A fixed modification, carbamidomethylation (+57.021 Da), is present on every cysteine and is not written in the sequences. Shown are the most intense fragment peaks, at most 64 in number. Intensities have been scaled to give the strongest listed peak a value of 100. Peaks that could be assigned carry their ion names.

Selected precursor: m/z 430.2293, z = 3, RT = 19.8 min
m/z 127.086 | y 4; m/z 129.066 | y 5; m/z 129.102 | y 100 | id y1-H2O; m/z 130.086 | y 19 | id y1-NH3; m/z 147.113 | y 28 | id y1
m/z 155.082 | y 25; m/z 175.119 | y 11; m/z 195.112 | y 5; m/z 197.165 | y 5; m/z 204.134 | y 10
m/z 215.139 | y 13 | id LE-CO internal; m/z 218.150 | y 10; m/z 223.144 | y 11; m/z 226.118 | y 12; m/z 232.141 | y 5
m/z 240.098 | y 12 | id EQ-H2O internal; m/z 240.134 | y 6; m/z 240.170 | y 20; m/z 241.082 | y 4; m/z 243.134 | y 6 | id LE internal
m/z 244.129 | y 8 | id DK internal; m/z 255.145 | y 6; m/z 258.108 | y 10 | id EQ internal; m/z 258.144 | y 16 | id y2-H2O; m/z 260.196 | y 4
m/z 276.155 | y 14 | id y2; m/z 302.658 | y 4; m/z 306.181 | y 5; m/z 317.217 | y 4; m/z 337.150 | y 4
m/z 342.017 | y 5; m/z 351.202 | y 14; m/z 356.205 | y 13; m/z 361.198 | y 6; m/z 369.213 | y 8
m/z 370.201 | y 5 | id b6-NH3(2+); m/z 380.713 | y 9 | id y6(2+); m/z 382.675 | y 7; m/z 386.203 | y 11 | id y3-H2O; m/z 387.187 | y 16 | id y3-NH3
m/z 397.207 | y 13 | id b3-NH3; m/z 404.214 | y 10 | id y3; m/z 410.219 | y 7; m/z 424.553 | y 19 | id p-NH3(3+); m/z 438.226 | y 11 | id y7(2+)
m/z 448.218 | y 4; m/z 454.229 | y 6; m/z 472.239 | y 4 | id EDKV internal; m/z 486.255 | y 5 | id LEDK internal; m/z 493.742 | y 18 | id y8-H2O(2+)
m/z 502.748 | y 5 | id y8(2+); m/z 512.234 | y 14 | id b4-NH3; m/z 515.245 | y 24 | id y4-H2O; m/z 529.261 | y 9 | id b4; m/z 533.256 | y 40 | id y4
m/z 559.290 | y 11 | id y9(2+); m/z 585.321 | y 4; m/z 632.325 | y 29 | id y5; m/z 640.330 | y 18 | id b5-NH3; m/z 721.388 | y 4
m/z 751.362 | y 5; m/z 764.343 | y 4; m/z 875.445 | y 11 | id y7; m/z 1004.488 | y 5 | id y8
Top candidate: (carb)-KLEDKVEQEK (confidence 99%)
Formula: C54H93N15O21 | Calculated monoisotopic mass: 1287.6670 Da | Explained intensity: 68% | Cleavages seen: 9 of 9 | From protein: GTPase IMAP family member 4 (GIMAP4, Q9NUV9)

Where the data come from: In terms of species, the sample is from Homo sapiens. Recorded for this sample: clinical group: histologically normal; time: adult; material: CD4+ T cells; extract: basic reversed-phase peptide fractionation; method: basic reversed-phase fractionation, LTQ Orbitrap Elite; fraction: 01. The protein sample was treated with trypsin for digestion. The peptide ions were fragmented by HCD.